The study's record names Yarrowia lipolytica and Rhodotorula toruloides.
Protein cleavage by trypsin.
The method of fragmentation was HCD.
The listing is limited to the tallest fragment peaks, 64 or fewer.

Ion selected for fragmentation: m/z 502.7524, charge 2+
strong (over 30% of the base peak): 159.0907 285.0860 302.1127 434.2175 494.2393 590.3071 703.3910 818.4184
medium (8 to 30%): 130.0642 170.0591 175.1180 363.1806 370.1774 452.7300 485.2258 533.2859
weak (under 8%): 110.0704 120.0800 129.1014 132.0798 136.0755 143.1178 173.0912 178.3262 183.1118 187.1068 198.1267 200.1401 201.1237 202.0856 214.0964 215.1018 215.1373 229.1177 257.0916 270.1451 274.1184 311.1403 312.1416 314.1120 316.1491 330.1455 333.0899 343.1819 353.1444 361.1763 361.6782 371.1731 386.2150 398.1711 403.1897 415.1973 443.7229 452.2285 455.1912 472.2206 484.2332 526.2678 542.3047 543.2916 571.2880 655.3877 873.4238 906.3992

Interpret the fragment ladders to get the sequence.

In neutral form, the 2+ precursor at m/z 502.7524 has a mass of 1003.490 Da.

y series, read from the C-terminus, starting from water plus a proton (19.018):
y1 175.1180: +156.1002 = R
y3 363.1806: +188.0626 = tentatively G + M, or S + T, order unknown
y4 434.2175: +71.0369 = A
y5 533.2859: +99.0684 = V
y6 590.3071: +57.0212 = G
y7 703.3910: +113.0839 = L/I
y8 818.4184: +115.0274 = D
Taking the last y ion from MH+ leaves 186.08 = W

b ions: N-terminus first, starting mass one proton (1.007):
b2 302.1127: +301.1054 = tentatively D + W, order unknown
b3 415.1973: +113.0846 = L/I
b4 472.2206: +57.0233 = G
b5 571.2880: +99.0674 = V

Combined: WDLGVA{188.0626}R. These steps give only the mass of each gap. Each L may be isoleucine.

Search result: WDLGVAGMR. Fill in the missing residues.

- GM: calculated 188.062, observed 188.0626
Calculated mass 1003.491 Da; observed 1003.490 Da.

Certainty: 0.99
Identified fragments:
159.0907	imm. W
175.1180	y1
201.1237	internal DL-CO
229.1177	internal DL
274.1184	a2
302.1127	b2
363.1806	y3
415.1973	b3
434.2175	y4
472.2206	b4
494.2393	prec-NH3++
533.2859	y5
543.2916	a5
571.2880	b5
590.3071	y6
703.3910	y7
818.4184	y8